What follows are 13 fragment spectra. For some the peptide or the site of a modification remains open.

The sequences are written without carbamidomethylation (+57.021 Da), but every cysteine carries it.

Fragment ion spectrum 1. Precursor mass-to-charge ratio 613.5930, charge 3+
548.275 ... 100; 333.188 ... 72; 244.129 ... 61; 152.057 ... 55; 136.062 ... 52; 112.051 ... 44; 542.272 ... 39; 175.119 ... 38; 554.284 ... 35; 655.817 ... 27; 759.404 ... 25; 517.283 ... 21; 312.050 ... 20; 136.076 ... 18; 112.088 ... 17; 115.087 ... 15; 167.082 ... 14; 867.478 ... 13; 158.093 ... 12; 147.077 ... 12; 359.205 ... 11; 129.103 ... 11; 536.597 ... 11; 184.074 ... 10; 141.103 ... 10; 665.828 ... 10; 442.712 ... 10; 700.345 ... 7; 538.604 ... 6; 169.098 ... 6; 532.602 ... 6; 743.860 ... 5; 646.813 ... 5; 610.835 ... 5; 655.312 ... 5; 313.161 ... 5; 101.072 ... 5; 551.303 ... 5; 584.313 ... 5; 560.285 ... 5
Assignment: RSS(ph)S(ph)CSVRPTLDTGR
Confidence: toss-up, 50%
Also possible: RS(ph)SS(ph)CSVRPTLDTGR - long shot, 15%; RSS(ph)SCS(ph)VRPTLDTGR - long shot, 10%
Ion assignments, assuming the first:
- y1, 175.119
- y3, 333.188
- y7, 759.404
- y10^2, 551.303
- y1-17, 158.093
- y12-98^2, 665.828
- b3-98, 313.161
- imm R-17, 112.088

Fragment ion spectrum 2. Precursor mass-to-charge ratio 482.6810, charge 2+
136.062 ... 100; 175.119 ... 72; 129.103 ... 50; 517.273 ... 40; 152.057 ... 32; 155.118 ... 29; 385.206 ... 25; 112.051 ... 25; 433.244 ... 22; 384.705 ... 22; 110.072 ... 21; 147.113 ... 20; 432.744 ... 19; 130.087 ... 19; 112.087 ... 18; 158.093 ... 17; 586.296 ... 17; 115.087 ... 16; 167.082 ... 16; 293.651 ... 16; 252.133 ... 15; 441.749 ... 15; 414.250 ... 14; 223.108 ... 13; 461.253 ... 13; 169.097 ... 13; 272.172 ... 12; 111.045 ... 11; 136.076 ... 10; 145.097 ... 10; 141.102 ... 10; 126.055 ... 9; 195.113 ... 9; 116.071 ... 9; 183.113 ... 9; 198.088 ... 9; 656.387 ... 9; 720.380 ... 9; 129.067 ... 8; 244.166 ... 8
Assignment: S(ph)LS(ph)PTSGR
Confidence: very likely, 90%
Also possible: none found
Ion assignments:
- y1, 175.119
- y5, 517.273
- y1-17, 158.093
- y6-98, 586.296
- y6-98^2, 293.651
- b2-98, 183.113
- imm R-17, 112.087

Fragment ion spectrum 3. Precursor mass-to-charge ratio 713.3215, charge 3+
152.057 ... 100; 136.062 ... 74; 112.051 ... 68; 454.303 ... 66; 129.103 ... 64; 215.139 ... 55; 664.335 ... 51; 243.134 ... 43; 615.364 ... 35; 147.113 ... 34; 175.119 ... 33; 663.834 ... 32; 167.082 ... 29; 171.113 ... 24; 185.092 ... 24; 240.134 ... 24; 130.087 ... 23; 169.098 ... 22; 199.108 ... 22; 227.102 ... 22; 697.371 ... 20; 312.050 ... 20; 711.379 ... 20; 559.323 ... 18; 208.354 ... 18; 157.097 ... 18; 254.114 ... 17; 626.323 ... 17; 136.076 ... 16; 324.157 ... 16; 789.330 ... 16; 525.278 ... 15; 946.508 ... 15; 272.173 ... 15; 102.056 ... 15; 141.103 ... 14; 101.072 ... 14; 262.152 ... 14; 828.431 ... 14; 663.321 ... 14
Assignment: TPSRT(ph)PS(ph)PPTQMNEPPIK
Confidence: toss-up, 55%
Also possible: TPS(ph)RTPS(ph)PPTQMNEPPIK - long shot, 25%; T(ph)PSRTPS(ph)PPTQMNEPPIK - long shot, 10%
Ion assignments, assuming the first:
- y1, 147.113
- y4, 454.303
- y7, 828.431
- y11^2, 626.323
- b2, 199.108
- y1-18, 129.103
- y1-17, 130.087
- b5-98, 525.278
- b7-98, 789.330
- a2, 171.113
- imm Q, 101.072
- imm E, 102.056

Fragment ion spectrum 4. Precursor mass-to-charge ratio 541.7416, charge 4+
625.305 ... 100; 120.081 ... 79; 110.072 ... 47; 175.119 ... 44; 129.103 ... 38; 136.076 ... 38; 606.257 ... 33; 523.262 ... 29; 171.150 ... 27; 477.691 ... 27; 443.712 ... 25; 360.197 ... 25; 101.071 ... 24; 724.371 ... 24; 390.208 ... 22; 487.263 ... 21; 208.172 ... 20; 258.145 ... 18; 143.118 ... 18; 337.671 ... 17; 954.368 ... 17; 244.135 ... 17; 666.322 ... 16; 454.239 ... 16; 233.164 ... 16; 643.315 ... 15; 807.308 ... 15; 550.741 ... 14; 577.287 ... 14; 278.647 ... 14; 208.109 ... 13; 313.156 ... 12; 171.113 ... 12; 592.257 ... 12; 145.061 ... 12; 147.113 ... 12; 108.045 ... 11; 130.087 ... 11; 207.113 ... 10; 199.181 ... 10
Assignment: SGIFSSHHDDQLVSS(ph)PSQR
Confidence: likely, 75%
Also possible: SGIFSSHHDDQLVS(ph)SPSQR - long shot, 15%
Ion assignments, assuming the first:
- y1, 175.119
- y3, 390.208
- y4, 487.263
- y4^2, 244.135
- b2, 145.061
- b3, 258.145
- b11^2, 606.257
- b16^3, 592.257
- y5-98^2, 278.647
- y6-98, 643.315
- imm Q, 101.071
- imm H, 110.072
- imm F, 120.081

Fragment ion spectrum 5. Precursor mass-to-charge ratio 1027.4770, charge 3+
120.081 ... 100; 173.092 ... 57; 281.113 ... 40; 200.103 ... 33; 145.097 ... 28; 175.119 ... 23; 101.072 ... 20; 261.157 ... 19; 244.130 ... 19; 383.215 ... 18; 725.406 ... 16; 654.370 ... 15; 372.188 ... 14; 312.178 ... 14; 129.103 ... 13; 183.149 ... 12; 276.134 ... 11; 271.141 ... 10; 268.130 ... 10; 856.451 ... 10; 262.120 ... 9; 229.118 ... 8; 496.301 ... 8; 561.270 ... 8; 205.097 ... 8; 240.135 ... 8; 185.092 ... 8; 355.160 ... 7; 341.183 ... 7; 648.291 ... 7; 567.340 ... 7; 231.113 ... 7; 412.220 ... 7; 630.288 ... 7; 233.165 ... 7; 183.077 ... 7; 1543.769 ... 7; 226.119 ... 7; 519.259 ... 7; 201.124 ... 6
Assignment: TAAQFSVSPSTFQSPISSS(ph)SFMASALAHR
Confidence: long shot, 20%
Also possible: TAAQFSVSPSTFQSPISSSS(ph)FMASALAHR - long shot, 20%; TAAQFSVSPSTFQSPISS(ph)SSFMASALAHR - long shot, 20%; TAAQFSVSPSTFQSPIS(ph)SSSFMASALAHR - long shot, 15%
Ion assignments, assuming the first:
- y1, 175.119
- y2, 312.178
- y3, 383.215
- y4, 496.301
- y5, 567.340
- y6, 654.370
- y7, 725.406
- y8, 856.451
- b2, 173.092
- b3, 244.130
- b4, 372.188
- b5, 519.259
- y15-98, 1543.769
- b3-18, 226.119
- b4-17, 355.160
- a2, 145.097
- internal-SP, 185.092
- internal-AQ, 200.103
- internal-IS, 201.124
- internal-AAQ, 271.141
- internal-QF, 276.134
- internal-PSTFQ, 561.270
- imm Q, 101.072
- imm F, 120.081

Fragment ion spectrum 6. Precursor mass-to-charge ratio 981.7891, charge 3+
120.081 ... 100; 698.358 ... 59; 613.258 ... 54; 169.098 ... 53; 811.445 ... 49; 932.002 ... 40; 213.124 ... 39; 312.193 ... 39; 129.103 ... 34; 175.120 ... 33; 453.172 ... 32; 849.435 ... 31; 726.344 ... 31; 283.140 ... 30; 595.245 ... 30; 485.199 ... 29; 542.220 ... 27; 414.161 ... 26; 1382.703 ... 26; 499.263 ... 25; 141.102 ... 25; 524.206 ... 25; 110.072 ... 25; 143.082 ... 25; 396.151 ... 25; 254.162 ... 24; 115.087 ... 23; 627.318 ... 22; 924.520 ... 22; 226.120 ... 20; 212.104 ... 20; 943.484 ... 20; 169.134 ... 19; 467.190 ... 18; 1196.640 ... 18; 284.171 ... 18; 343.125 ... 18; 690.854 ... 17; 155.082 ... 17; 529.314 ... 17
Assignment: AAS(ph)SDAGAIFSSTPAFGEGNTLLAQTNHK
Confidence: likely, 65%
Also possible: AASS(ph)DAGAIFSSTPAFGEGNTLLAQTNHK - long shot, 30%
Ion assignments, assuming the first:
- y2, 284.171
- y4, 499.263
- y5, 627.318
- y6, 698.358
- y7, 811.445
- y8, 924.520
- y11, 1196.640
- y13, 1382.703
- y16^2, 849.435
- y18^2, 943.484
- b2, 143.082
- y1-18, 129.103
- b3-98, 212.104
- b5-98, 414.161
- b6-98, 485.199
- b7-98, 542.220
- b8-98, 613.258
- b9-98, 726.344
- a2, 115.087
- internal-PA-28, 141.102
- internal-PA, 169.098
- imm H, 110.072
- imm F, 120.081

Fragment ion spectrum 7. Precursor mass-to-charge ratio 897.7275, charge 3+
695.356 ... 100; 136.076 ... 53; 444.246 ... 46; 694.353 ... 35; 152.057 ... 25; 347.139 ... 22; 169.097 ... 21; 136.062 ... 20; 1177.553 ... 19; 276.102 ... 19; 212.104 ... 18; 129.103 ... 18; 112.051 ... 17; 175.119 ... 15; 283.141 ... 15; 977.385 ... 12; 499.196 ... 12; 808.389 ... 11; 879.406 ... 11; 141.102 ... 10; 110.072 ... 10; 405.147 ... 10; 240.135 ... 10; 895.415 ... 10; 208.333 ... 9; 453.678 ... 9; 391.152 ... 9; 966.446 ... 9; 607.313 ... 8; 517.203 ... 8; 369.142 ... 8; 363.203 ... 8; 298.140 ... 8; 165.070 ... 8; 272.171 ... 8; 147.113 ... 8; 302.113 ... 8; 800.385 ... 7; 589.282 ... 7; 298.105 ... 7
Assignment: M(ox)QAST(ph)PPPAYSSVTPNASSNYPAEK
Confidence: toss-up, 60%
Also possible: M(ox)QAS(ph)TPPPAYSSVTPNASSNYPAEK - long shot, 25%
Ion assignments, assuming the first:
- y1, 147.113
- y4, 444.246
- y5, 607.313
- y7, 808.389
- y8, 895.415
- y9, 966.446
- y11, 1177.553
- y11^2, 589.282
- b2, 276.102
- b3, 347.139
- b9, 977.385
- y1-18, 129.103
- b2-64, 212.104
- b3-64, 283.141
- b5-98, 517.203
- b9-98, 879.406
- internal-PAE, 298.140
- internal-PPPA, 363.203
- imm Y, 136.076

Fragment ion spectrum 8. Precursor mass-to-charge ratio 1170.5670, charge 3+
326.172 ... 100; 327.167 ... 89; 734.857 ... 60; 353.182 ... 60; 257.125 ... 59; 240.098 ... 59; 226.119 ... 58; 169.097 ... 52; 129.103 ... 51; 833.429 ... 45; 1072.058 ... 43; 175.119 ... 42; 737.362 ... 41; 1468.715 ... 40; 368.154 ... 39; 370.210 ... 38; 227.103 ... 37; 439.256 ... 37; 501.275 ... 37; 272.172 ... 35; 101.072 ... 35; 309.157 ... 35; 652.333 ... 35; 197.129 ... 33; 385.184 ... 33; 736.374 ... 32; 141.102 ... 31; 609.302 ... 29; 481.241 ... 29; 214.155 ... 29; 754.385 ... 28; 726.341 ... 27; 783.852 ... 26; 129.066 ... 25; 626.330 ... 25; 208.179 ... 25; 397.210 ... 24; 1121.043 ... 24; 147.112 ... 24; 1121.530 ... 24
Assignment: QIQQQQPQTPQTPLDLVPANGAQSDSAS(ph)PEKK
Confidence: toss-up, 45%
Also possible: QIQQQQPQTPQTPLDLVPANGAQSDS(ph)ASPEKK - long shot, 10%
Ion assignments, assuming the first:
- y1, 147.112
- y15^2, 783.852
- b3, 370.210
- b5, 626.330
- b6, 754.385
- y1-18, 129.103
- y15-98, 1468.715
- y15-98^2, 734.857
- b3-17, 353.182
- b4-17, 481.241
- b5-17, 609.302
- b6-18, 736.374
- b6-17, 737.362
- b7-18, 833.429
- a1, 101.072
- a2, 214.155
- internal-GAQ, 257.125
- internal-PQT-18, 309.157
- internal-PLD, 326.172
- internal-PQT, 327.167
- internal-QQQ, 385.184
- internal-PLDL, 439.256
- internal-PQTPLD, 652.333

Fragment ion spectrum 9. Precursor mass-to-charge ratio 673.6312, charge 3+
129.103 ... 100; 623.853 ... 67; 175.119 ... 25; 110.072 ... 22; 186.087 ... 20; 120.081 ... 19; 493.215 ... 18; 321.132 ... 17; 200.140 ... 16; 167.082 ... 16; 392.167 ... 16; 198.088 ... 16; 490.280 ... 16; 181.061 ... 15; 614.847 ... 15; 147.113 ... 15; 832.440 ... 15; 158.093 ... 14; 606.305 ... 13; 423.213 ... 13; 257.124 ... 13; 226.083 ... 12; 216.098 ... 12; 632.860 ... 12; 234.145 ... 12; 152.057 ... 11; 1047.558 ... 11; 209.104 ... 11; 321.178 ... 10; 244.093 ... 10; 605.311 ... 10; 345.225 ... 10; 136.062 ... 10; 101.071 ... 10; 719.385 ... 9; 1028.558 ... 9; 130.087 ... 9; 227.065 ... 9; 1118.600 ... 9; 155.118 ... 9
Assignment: NAAIEGDT(ph)DGEDGVHILGR
Confidence: toss-up, 60%
Also possible: none found
Ion assignments:
- y1, 175.119
- y3, 345.225
- b2, 186.087
- b3, 257.124
- a2, 158.093
- imm H, 110.072

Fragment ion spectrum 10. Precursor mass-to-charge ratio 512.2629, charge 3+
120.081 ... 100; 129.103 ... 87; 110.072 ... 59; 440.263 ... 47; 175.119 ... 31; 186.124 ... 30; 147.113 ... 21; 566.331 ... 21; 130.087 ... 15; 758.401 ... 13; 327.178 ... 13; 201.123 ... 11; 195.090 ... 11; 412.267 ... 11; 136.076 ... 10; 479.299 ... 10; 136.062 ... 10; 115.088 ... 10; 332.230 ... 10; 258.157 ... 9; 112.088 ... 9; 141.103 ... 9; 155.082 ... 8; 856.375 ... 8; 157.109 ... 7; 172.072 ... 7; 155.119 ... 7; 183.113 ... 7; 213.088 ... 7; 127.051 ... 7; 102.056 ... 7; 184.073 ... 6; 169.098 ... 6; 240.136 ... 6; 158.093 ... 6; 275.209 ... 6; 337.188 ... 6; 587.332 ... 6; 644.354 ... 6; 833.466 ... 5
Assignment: RTS(ph)LFGNLSFGKK
Confidence: very likely, 95%
Also possible: none found
Ion assignments:
- y1, 147.113
- y2, 275.209
- y3, 332.230
- y4, 479.299
- y5, 566.331
- b2, 258.157
- b7, 856.375
- y1-18, 129.103
- y1-17, 130.087
- b3-98, 327.178
- b4-98, 440.263
- b5-98, 587.332
- b6-98, 644.354
- b7-98, 758.401
- internal-GN, 172.072
- internal-LS-18, 183.113
- internal-GK, 186.124
- internal-LS, 201.123
- imm R-17, 112.088
- imm F, 120.081

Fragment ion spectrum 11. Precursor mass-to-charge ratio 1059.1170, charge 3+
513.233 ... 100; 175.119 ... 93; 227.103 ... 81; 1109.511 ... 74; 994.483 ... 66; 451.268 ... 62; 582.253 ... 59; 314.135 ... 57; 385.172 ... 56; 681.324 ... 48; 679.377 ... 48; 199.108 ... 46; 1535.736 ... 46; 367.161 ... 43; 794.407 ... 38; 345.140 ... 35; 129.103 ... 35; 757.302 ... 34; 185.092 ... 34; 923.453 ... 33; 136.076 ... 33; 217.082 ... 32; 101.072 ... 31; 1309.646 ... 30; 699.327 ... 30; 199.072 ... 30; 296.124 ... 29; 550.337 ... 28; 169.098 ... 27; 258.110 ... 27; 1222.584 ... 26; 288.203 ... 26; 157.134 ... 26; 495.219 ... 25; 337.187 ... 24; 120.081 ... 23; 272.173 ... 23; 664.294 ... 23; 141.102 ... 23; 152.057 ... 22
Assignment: S(ph)VSEQSVPESAQEDSPESLDAEDEVYIR
Confidence: toss-up, 45%
Also possible: SVS(ph)EQSVPESAQEDSPESLDAEDEVYIR - long shot, 20%; SVSEQSVPESAQEDS(ph)PESLDAEDEVYIR - long shot, 15%; SVSEQS(ph)VPESAQEDSPESLDAEDEVYIR - long shot, 10%
Ion assignments, assuming the first:
- y1, 175.119
- y2, 288.203
- y3, 451.268
- y4, 550.337
- y5, 679.377
- y6, 794.407
- y7, 923.453
- y8, 994.483
- y9, 1109.511
- y10, 1222.584
- y11, 1309.646
- y13, 1535.736
- b2-98, 169.098
- b4-98, 385.172
- b5-98, 513.233
- b7-98, 699.327
- internal-SP, 185.092
- internal-SE-18, 199.072
- internal-PE-28, 199.108
- internal-SE, 217.082
- internal-PE, 227.103
- internal-EQ, 258.110
- internal-PES-18, 296.124
- internal-PES, 314.135
- internal-SEQ, 345.140
- imm Q, 101.072
- imm Y, 136.076

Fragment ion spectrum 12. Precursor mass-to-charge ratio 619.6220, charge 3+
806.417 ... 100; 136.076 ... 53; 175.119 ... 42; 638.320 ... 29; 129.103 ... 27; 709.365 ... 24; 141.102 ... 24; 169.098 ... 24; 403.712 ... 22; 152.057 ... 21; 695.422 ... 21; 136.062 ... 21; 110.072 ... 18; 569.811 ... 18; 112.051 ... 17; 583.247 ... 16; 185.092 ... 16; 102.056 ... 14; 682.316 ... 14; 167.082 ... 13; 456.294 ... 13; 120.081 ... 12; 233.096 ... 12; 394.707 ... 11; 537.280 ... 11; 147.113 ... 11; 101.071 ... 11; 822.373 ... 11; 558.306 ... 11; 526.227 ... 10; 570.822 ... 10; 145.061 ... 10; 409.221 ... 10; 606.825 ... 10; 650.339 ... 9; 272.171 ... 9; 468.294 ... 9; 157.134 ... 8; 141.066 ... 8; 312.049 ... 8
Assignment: SGSGS(ph)PAGVGTLPATQFSR
Confidence: likely, 80%
Also possible: SGS(ph)GSPAGVGTLPATQFSR - long shot, 15%
Ion assignments, assuming the first:
- y1, 175.119
- y3, 409.221
- y4, 537.280
- y5, 638.320
- y6, 709.365
- y7, 806.417
- y7^2, 403.712
- b2, 145.061
- y7-18^2, 394.707
- b7-98, 526.227
- b8-98, 583.247
- b9-98, 682.316
- internal-PA-28, 141.102
- internal-PA, 169.098
- imm Q, 101.071
- imm F, 120.081

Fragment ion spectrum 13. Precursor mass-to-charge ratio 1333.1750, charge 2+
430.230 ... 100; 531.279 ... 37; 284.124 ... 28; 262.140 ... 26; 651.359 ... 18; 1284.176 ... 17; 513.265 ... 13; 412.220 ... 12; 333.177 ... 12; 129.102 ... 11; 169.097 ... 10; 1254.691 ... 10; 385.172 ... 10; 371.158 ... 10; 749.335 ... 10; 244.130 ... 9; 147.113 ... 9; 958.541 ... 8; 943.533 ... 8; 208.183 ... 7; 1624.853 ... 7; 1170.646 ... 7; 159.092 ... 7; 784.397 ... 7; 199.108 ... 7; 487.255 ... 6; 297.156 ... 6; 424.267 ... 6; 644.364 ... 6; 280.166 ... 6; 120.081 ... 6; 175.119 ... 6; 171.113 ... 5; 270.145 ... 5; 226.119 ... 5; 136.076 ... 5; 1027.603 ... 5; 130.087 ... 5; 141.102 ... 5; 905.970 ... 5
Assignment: TGS(ph)PLGRPPLPAQPTGDWLITPADK
Confidence: likely, 70%
Also possible: T(ph)GSPLGRPPLPAQPTGDWLITPADK - long shot, 25%
Ion assignments, assuming the first:
- y1, 147.113
- y2, 262.140
- y3, 333.177
- y4, 430.230
- y5, 531.279
- y6, 644.364
- y8, 943.533
- y22^2, 1170.646
- b7, 749.335
- y1-18, 129.102
- y1-17, 130.087
- y2-18, 244.130
- y4-18, 412.220
- y5-18, 513.265
- b7-98, 651.359
- b10-98, 958.541
- b13-98, 1254.691
- b17-98, 1624.853
- b18-98^2, 905.970
- prec-98^2, 1284.176
- internal-PA-28, 141.102
- internal-PA, 169.097
- internal-LG, 171.113
- internal-PT, 199.108
- internal-QP, 226.119
- internal-TPA, 270.145
- internal-PAD, 284.124
- internal-PAQ, 297.156
- internal-PTGD, 371.158
- internal-TPAD, 385.172
- internal-PLGR, 424.267
- imm W, 159.092

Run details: Sample source (organism): Neurospora crassa. The digestion used trypsin. Run on Q Exactive.